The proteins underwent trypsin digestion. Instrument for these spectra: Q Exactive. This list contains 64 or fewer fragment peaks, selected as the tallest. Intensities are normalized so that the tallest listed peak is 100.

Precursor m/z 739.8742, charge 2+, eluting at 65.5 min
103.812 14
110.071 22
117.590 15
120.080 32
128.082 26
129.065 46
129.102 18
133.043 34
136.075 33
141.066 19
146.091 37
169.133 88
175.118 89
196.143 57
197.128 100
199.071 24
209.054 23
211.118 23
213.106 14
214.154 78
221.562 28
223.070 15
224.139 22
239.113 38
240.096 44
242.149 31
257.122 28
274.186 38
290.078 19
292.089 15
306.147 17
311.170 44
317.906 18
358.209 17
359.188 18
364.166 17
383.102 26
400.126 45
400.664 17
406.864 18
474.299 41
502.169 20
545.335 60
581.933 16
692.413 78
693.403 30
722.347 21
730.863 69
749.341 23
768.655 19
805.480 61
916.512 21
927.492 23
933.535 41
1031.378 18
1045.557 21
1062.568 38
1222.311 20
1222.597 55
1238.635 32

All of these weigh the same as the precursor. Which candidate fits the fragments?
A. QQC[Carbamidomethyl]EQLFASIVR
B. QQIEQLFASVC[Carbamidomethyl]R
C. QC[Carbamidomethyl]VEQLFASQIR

A.

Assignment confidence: firm, 99%
Labelled peaks: 175.118 is y1; 692.413 is y6; 730.863 is precursor-H2O^2; 805.480 is y7; 545.335 is y5; 1222.597 is y10; 400.126 is b3-NH3; 240.096 is b2-NH3; 474.299 is y4; 933.535 is y8; 274.186 is y2; 239.113 is b2-H2O; 1062.568 is y9; 133.043 is immonium C(cam); 120.080 is immonium F; 257.122 is b2; 1045.557 is y9-NH3; 916.512 is y8-NH3